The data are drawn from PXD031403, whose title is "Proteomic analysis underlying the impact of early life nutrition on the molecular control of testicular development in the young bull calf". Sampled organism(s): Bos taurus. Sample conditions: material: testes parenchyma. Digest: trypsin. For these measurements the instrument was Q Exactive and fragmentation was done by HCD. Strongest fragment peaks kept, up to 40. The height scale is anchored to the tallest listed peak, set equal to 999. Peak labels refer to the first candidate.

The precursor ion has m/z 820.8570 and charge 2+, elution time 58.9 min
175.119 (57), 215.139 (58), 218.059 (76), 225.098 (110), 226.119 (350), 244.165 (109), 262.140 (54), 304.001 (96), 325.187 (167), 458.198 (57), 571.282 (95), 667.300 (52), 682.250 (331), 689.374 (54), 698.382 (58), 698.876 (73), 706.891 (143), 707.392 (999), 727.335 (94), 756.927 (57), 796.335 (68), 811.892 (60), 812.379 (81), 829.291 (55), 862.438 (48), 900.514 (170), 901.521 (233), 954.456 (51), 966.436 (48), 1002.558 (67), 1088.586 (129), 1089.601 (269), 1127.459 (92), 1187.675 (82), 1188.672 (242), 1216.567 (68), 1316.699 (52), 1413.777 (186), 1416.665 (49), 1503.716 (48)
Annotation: 682.250: y_6 | 829.291: y_7 +M[+15.9949] | 458.198: b_4 | 571.282: b_5 +L
Candidates:
#1 NTQNLLQM[+15.9949]PYGC[+57.0215]GE | 0.80